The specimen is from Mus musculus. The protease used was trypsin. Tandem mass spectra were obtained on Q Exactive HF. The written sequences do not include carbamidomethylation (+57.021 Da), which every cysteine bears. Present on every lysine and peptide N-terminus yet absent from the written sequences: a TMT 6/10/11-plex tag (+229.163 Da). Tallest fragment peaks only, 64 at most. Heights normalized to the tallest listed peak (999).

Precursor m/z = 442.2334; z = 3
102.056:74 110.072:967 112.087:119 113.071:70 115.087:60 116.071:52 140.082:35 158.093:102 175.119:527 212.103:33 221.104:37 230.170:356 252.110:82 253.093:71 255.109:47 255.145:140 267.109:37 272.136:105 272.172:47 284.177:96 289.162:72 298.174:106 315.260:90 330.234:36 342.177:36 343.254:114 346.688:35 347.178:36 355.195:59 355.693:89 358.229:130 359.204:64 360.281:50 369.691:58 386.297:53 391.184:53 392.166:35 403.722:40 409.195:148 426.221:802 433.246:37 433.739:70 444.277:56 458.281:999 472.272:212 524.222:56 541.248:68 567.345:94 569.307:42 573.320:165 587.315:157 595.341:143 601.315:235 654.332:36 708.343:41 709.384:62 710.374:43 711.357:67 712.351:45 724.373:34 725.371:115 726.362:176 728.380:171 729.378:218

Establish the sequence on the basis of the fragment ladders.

The precursor at m/z 442.2334, charge 3+, has a neutral mass of 1323.678 Da.

The y ions, taken from the C-terminus, build up from water plus a proton (19.018):
y1 175.119: +156.101 = R
y2 272.172: +97.053 = P
y3 359.204: +87.032 = S
y5 587.315: +228.111 = a gap that fits D + L/I, or E + V, or M + P (order open)
y6 724.373: +137.058 = H
Final y -> MH+: 600.31 = unidentified residues

b ladder (N-terminus first), start = proton (1.007):
b1 358.229: +357.222 = Q with the terminal +229.16
b2 472.272: +114.043 = N
b3 601.315: +129.043 = E

Putting the steps together: QNEH<gap 228.111>SPR. This is not a full sequence.

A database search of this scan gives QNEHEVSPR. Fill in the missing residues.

228.111 = EV (calculated 228.111)
The whole peptide comes to 1323.673 Da, against 1323.678 measured.

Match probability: 0.99
Marked peaks: 175.119 [y1] | 272.172 [y2] | 359.204 [y3] | 587.315 [y5] | 724.373 [y6] | 358.229 [b1] | 472.272 [b2] | 601.315 [b3] | 369.691 [b4++] | 158.093 [y1-NH3] | 255.145 [y2-NH3] | 342.177 [y3-NH3] | 569.307 [y5-H2O] | 330.234 [a1] | 444.277 [a2] | 573.320 [a3] | 267.109 [internal EH] | 102.056 [immonium E] | 110.072 [immonium H] | 112.087 [immonium R-NH3] | 230.170 [tag ion]